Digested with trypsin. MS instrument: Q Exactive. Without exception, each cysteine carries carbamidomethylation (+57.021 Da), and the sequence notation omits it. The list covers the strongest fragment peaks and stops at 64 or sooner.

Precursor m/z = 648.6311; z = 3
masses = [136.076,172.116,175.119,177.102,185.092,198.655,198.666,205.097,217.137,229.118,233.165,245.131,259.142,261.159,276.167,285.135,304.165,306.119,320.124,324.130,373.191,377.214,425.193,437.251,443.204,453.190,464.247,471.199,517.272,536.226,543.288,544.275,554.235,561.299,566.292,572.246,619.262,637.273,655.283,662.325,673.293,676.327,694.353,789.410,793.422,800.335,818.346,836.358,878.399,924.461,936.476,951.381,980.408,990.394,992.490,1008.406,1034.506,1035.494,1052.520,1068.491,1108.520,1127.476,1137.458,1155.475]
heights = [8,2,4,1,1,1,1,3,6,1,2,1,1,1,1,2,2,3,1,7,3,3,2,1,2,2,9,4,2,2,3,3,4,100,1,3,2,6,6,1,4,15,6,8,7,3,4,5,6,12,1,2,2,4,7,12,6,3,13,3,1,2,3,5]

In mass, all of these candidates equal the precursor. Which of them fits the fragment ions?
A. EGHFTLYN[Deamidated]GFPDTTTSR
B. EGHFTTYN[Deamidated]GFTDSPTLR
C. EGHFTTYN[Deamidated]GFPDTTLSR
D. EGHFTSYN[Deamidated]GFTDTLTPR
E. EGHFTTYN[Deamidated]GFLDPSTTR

E fits best. Per candidate, the matched b and y ions number 5 for A, 12 for B, 12 for C, 4 for D and 17 for E.

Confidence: 99%
Labelled peaks: y1 at 175.12 | y2 at 276.17 | y3 at 377.21 | y4 at 464.25 | y5 at 561.30 | y6 at 676.33 | y7 at 789.41 | y8 at 936.48 | y10 at 1108.52 | b3 at 324.13 | b4 at 471.20 | b5 at 572.25 | b6 at 673.29 | b7 at 836.36 | b8 at 951.38 | b9 at 1008.41 | b10 at 1155.48 | y2-NH3 at 259.14 | y5-H2O at 543.29 | y5-NH3 at 544.28 | b3-H2O at 306.12 | b4-H2O at 453.19 | b5-H2O at 554.24 | b6-H2O at 655.28 | b7-H2O at 818.35 | b9-H2O at 990.39 | b10-H2O at 1137.46 | a4 at 443.20 | a9 at 980.41 | a10 at 1127.48 | internal-GF-CO at 177.10 | internal-PS at 185.09 | internal-GF at 205.10 | internal-LD at 229.12 | internal-FL-CO at 233.17 | internal-FL at 261.16 | internal-HF at 285.14 | internal-N[Deamidated]GF at 320.12 | immonium Y at 136.08